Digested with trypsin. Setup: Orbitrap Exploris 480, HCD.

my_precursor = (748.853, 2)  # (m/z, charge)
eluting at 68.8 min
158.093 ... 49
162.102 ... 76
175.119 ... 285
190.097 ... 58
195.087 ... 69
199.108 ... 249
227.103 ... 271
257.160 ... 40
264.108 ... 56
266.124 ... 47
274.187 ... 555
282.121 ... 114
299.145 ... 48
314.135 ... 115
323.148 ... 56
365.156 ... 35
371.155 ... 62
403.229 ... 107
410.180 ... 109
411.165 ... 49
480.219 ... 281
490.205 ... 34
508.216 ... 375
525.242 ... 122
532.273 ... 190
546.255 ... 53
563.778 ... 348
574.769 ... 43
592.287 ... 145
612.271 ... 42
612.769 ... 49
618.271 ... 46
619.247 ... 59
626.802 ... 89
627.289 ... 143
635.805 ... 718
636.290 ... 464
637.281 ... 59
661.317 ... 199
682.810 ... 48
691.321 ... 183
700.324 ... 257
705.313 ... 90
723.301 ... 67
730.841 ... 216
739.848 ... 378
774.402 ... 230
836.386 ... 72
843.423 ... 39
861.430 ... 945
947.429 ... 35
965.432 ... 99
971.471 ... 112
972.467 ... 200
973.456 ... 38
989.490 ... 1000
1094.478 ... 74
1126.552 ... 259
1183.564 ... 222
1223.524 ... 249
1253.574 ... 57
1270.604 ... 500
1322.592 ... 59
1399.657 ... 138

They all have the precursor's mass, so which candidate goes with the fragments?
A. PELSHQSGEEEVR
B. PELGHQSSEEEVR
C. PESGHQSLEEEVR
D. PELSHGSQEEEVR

(C)

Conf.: 0.99
Labelled peaks: 158.093 = y1-NH3, 175.119 = y1, 195.087 = int GH, 199.108 = a2, 227.103 = b2, 257.160 = y2-NH3, 264.108 = int SGH-H2O, 266.124 = int HQ, 274.187 = y2, 282.121 = int SGH, 314.135 = b3, 323.148 = int GHQ, 371.155 = b4, 403.229 = y3, 410.180 = b8-NH3(2+), 411.165 = int ESGH, 480.219 = a5, 490.205 = b5-H2O, 508.216 = b5, 532.273 = y4, 563.778 = y9(2+), 592.287 = y10(2+), 612.271 = b11(2+), 612.769 = b11(2+) isotope, 618.271 = b6-H2O, 619.247 = b6-NH3, 626.802 = y11-H2O(2+), 627.289 = y11-NH3(2+), 635.805 = y11(2+), 661.317 = y5, 691.321 = y12-H2O(2+), 700.324 = y12(2+), 723.301 = b7, 739.848 = p-H2O(2+), 774.402 = y6, 836.386 = b8, 843.423 = y7-H2O, 861.430 = y7, 947.429 = b9-H2O, 965.432 = b9, 971.471 = y8-H2O, 972.467 = y8-NH3, 989.490 = y8, 1094.478 = b10, 1126.552 = y9, 1183.564 = y10, 1223.524 = b11, 1253.574 = y11-NH3, 1270.604 = y11, 1322.592 = b12, 1399.657 = y12